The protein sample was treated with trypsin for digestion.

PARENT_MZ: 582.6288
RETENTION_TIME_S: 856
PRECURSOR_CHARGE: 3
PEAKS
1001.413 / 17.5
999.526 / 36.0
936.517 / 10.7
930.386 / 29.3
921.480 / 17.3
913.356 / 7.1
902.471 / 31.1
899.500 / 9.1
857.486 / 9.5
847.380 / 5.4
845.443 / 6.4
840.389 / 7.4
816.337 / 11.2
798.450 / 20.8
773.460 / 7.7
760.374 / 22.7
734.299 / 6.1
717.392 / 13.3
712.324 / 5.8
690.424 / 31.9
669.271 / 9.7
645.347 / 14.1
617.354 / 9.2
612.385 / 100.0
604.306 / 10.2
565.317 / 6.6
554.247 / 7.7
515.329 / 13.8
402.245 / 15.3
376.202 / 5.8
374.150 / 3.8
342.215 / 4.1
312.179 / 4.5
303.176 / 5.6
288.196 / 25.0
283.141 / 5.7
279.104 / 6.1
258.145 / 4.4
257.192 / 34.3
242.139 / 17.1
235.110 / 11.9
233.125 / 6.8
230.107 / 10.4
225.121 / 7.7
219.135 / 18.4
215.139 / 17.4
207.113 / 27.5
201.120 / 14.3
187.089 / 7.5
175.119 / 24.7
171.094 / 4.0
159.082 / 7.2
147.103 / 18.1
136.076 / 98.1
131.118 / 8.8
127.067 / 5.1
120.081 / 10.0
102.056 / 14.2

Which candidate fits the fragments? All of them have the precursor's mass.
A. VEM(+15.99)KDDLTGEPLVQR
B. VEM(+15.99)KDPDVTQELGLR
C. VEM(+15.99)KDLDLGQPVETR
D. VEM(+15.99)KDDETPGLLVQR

VEM(+15.99)KDDLTGEPLVQR, labeled A. Ion types: b and y; matched: 9 for A, 1 for B, 3 for C and 5 for D.

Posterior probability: 0.99
Fragment annotation: y1 (175.119); y2 (303.176); y3 (402.245); y4 (515.329); y5 (612.385); y7 (798.450); y8 (899.500); b6 (734.299); b7 (847.380); a2 (201.120); imm(E) (102.056)
Further peaks fit a co-eluting peptide: YANFDDYEK/2 at m/z 582.74, with y4 (554.247); y5 (669.271); y6 (816.337); y7 (930.386); y8 (1001.413)